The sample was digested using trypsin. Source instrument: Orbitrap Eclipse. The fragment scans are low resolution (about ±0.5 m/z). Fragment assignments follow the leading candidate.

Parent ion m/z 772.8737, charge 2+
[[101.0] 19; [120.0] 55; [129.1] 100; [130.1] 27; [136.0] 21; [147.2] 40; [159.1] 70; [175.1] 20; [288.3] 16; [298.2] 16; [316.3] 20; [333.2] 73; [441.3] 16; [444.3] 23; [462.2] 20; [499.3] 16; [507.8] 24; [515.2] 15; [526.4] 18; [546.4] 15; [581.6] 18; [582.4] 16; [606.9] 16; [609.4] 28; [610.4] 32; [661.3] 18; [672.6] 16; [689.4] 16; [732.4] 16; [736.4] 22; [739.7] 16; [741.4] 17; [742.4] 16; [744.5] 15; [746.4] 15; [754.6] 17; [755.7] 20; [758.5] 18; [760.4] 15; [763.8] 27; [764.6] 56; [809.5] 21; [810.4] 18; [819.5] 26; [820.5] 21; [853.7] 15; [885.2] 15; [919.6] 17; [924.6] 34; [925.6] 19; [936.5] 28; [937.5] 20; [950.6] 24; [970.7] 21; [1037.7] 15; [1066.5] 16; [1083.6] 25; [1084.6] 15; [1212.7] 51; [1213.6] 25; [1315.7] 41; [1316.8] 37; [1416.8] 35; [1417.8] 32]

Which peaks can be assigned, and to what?
120.0 is F immonium; 136.0 is Y immonium; 147.2 is y1; 159.1 is W immonium; 316.3 is a4 or y2-NH3; 333.2 is y2; 441.3 is b5-NH3; 444.3 is y3-H2O; 462.2 is y3; 606.9 is b11++; 609.4 is y4; 736.4 is b7; 763.8 is precursor-H2O++; 809.5 is y6; 919.6 is b9-NH3; 924.6 is y7; 925.6 is y7 isotope; 936.5 is b9; 937.5 is b9 isotope; 1066.5 is b10-NH3; 1083.6 is b10; 1084.6 is b10 isotope; 1212.7 is b11; 1213.6 is b11 isotope; 1315.7 is y11; 1316.8 is y11 isotope; 1416.8 is y12; 1417.8 is y12 isotope

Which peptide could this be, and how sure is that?
KTGGNYDSLFEWK, 99%

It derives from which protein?
Uncharacterized protein (TGME49_230850, A0A125YFA7), residues 418 to 430.